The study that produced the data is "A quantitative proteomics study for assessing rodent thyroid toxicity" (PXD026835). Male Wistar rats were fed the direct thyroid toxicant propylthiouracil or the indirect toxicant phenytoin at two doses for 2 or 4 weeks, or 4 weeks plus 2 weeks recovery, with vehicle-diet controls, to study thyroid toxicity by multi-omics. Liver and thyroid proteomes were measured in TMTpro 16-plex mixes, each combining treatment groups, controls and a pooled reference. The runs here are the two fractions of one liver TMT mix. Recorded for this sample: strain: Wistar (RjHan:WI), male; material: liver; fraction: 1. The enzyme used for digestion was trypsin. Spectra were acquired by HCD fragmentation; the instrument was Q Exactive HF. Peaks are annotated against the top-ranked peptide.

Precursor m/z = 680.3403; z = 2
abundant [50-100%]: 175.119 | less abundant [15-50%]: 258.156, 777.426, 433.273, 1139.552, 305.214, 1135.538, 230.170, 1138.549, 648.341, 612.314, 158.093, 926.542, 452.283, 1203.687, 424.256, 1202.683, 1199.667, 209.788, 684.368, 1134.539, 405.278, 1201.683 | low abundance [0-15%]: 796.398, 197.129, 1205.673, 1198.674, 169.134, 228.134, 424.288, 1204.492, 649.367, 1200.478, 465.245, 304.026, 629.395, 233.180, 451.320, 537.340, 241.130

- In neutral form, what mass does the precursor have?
  In daltons, 1358.666, from (m/z − 1.00728) × 2.

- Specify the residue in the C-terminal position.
  The residue is arginine (R).

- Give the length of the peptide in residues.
  8 residues in total.

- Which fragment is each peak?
  158.093 y1-NH3, 175.119 y1, 258.156 y2-CH4SO, 305.214 intact tag, 424.288 a1, 452.283 b1, 612.314 b2, 648.341 prec-CH4SO++, 684.368 y6-CH4SO, 796.398 b4

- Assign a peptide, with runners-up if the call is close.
  [+304.2071]-FC[+57.0215]PSIEM[+15.9949]R
Probability correct: 98%
Other contenders: none

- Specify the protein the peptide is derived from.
  Urocanate hydratase (Uroc1, D3ZIC2), residues 79 to 86.

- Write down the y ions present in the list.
  y1.